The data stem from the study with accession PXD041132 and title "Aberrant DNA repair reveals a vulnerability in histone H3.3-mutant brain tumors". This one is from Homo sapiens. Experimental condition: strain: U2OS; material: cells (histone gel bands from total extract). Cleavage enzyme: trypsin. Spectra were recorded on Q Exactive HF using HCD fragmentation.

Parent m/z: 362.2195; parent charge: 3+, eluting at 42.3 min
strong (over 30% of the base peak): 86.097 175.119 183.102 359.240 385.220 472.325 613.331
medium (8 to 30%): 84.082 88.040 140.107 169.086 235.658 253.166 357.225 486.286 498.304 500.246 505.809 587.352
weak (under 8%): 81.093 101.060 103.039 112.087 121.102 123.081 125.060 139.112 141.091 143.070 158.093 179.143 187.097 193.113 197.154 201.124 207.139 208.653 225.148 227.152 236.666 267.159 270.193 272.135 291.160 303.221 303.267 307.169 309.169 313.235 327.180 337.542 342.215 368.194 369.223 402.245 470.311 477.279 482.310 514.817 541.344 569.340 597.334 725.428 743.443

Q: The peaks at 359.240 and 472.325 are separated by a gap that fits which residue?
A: A residue mass of 113.084, that of leucine or isoleucine (L/I), matches the observed gap of 113.085.

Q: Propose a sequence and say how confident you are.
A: IRDIDLK(+56.03)R 0.90

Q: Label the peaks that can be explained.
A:
175.119  y1 +R
359.240  y2 +K(+56.03)
472.325  y3 +L
236.666  y3++
587.352  y4 +D
486.286  y7++ +RDI
270.193  b2 +IR
385.220  b3 +D
193.113  b3++
498.304  b4 +I
613.331  b5 +D
307.169  b5++
158.093  y1-NH3
342.215  y2-NH3
569.340  y4-H2O
477.279  y7-H2O++
253.166  b2-NH3
368.194  b3-NH3
357.225  a3
470.311  a4
272.135  internal RD
500.246  internal RDID
86.097  imm L/I
88.040  imm D
112.087  imm R-NH3

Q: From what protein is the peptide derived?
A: Serine/arginine-rich splicing factor 5 (SRSF5, Q13243), residues 30 to 37.